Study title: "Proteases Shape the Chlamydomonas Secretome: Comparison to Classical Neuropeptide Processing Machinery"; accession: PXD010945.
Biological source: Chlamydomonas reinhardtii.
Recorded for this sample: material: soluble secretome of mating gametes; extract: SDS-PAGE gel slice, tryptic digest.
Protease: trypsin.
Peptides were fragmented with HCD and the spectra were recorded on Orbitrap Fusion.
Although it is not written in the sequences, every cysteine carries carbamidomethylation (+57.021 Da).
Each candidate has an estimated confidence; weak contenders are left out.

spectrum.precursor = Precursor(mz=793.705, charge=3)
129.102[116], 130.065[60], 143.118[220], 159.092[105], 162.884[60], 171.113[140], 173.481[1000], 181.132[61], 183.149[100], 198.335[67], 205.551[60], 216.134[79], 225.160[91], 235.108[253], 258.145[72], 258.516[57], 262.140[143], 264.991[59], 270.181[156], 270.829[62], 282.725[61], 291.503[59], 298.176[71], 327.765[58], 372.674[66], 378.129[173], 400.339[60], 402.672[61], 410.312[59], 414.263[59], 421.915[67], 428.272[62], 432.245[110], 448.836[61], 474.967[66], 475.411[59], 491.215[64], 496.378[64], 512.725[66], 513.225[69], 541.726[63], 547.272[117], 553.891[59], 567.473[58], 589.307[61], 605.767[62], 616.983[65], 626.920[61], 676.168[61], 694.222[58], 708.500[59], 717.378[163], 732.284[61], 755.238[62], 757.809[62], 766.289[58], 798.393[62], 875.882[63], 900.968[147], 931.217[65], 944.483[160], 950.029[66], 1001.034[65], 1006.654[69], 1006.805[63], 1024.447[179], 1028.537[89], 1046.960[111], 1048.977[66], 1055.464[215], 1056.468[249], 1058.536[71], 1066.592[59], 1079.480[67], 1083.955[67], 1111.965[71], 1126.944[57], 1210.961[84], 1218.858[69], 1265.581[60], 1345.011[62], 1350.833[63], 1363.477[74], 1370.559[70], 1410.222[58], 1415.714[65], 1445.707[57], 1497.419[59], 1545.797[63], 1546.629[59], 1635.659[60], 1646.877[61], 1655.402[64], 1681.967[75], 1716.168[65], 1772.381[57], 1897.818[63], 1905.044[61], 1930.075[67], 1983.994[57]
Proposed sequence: GLVPLSNTNGESWCM[Oxidation]GLDGLDK (prob. 0.90)
PTMs: oxidation on M15
Molecular formula: C100H159N27O36S2
Calculated mass: 2378.0882 Da
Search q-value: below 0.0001
Taxon: Chlamydomonas reinhardtii
Measured neutral mass: 2378.093 Da
Identified fragments:
y1-H2O 129.10
a2 143.12
immonium W 159.09
b2 171.11
y2 262.14
b3 270.18
y4 432.25
y9++ 512.73
y9++ isotope 513.23
y5 547.27
y10++ 605.77
y7 717.38
y9 1024.45
y19-NH3++ 1046.96
y19++ 1055.46